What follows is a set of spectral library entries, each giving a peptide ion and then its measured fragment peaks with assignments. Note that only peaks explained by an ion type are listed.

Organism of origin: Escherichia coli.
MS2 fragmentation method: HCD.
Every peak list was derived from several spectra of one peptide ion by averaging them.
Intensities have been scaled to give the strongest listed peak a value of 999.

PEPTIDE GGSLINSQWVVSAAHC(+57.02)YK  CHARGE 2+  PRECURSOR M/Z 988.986
136.076 141 imm. Y
202.082 446 b3+
227.176 129 internal-LI
287.171 535 a4+
297.155 853 b4-H2O+
315.165 985 b4+
330.139 119 internal-NSQ
470.207 493 y3+
607.266 612 y4+
678.301 413 y5+
749.340 290 y6+
836.372 999 y7+
926.439 98 b9-NH3+
935.440 904 y8+
1034.507 691 y9+
1220.588 867 y10+
1348.638 141 y11+
1435.669 440 y12+
1549.724 799 y13+
Confidence: 0.99